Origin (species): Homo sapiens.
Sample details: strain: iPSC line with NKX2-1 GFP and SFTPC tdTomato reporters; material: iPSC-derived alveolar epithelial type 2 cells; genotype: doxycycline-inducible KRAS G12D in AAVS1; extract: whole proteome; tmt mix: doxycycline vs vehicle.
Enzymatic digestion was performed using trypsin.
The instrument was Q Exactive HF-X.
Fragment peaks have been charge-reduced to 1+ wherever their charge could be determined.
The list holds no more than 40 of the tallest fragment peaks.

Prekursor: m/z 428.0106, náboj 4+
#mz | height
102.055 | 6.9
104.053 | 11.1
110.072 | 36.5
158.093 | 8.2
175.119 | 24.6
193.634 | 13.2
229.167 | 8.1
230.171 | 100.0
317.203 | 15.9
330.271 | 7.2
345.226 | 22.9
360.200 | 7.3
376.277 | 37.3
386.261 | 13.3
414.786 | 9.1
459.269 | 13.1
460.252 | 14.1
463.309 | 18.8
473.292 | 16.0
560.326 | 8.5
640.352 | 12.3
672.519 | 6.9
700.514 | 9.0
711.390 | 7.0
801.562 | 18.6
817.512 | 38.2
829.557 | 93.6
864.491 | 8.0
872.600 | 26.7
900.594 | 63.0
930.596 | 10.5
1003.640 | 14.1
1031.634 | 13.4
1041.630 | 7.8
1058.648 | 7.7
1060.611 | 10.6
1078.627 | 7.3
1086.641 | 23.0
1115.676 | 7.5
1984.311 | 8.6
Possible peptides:
1) [+229.1629]-K[+229.1629]LEAMTNSK[+229.1629], probability 99%
Mods: a TMT 6/10/11-plex tag on the N-terminus, a TMT 6/10/11-plex tag on K1 and a TMT 6/10/11-plex tag on K9 | Calculated mass: 1708.0162 Da | Error: -1.7 ppm | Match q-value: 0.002 | Protein's organism: Homo sapiens | Measured neutral mass: 1708.013 Da
Identified fragments: 376.28 = y1; 463.31 = y2; 700.51 = b2; 829.56 = b3; 900.59 = b4; 1031.63 = b5; 560.33 = y3-NH3; 672.52 = a2; 801.56 = a3; 872.60 = a4; 1003.64 = a5; 102.06 = immonium E; 104.05 = immonium M; 230.17 = whole tag